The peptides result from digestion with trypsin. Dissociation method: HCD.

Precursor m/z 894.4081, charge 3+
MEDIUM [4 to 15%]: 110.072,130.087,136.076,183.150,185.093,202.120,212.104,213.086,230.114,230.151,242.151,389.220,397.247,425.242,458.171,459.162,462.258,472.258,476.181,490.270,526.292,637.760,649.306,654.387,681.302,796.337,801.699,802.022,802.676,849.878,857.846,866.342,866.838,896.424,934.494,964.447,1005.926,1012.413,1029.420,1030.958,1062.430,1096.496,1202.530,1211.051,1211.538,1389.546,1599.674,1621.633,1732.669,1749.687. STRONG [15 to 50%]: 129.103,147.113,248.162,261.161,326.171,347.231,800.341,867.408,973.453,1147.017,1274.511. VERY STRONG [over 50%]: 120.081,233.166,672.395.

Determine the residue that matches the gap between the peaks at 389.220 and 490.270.
A residue mass of 101.048, that of threonine (T), matches the observed gap of 101.050.

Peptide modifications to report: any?
None.

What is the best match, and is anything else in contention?
FIQTMDPDHEDRFDFDPLDVTK [firm]

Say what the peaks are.
imm H at 110.072, imm F at 120.081, y1-18 at 129.103, y1-17 at 130.087, y1 at 147.113, internal DP-28 at 185.093, internal QT-28 at 202.120, internal QT-18 at 212.104, internal DP at 213.086, internal QT at 230.114, y2-18 at 230.151, a2 at 233.166, internal IQ at 242.151, y2 at 248.162, b2 at 261.161, internal DPL at 326.171, y3 at 347.231, b3 at 389.220, internal PLDV at 425.242, y4 at 462.258, b4-18 at 472.258, internal QTMD at 476.181, b4 at 490.270, internal PLDVT at 526.292, y6-18 at 654.387, y6 at 672.395, y14(2+) at 867.408, y8 at 934.494, y16-18(2+) at 964.447, y16(2+) at 973.453, y17(2+) at 1030.958, y18(2+) at 1096.496, y19(2+) at 1147.017, y20-17(2+) at 1202.530, y20(2+) at 1211.051

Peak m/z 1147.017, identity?
The annotation at m/z 1147.017 is y19(2+), which stands for the last 19 residues (TMDPDHEDRFDFDPLDVTK), charge 2+.